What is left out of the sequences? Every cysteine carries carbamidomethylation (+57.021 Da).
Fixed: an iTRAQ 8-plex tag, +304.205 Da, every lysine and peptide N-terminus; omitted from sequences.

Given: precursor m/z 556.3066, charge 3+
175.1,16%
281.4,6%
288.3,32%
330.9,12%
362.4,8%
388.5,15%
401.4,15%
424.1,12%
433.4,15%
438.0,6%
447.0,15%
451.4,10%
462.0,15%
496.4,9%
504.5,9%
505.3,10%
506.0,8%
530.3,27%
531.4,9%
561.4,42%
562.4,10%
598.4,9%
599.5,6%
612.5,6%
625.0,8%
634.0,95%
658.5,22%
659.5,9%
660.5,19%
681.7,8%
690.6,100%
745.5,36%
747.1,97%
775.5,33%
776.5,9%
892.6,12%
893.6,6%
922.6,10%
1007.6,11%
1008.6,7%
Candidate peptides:
- GAQVDFSQELIR, 0.99
Modified residues: only the fixed ones | Precursor error: -0.8 ppm | Matched intensity: 92% | Cleavages seen: 11 of 11 | Protein match: Iron-sulfur cluster assembly 2 homolog, mitochondrial (Isca2, A0A8I5ZSL2) | Protein positions: 118-129
Assignments:
690.6,b(10)^2+
747.1,b(11)^2+
634.0,b(9)^2+
561.4,b(3)
745.5,y(6)
775.5,b(5)
288.3,y(2)
530.3,y(4)
658.5,y(5)
660.5,b(4)
175.1,y(1)
388.5,b(5)^2+
447.0,y(7)^2+
433.4,b(2)
401.4,y(3)
462.0,b(6)^2+
892.6,y(7)
1007.6,y(8)
505.3,b(7)^2+
562.4,b(3) iso1
922.6,b(6)
496.4,b(7)-18^2+
776.5,b(5) iso1
659.5,y(5) iso1
504.5,y(8)^2+
531.4,y(4) iso1
362.4,b(1)
681.7,b(10)-18^2+
625.0,b(9)-18^2+
1008.6,y(8) iso1
893.6,y(7) iso1
281.4,b(3)^2+
438.0,y(7)-18^2+

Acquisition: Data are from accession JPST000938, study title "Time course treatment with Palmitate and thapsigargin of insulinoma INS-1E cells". Biological source: Rattus rattus. Digestion enzyme: trypsin. Acquisition details: instrument LTQ Orbitrap Velos, fragmentation CID. Low-resolution MS/MS; allow 0.5 m/z on fragment masses.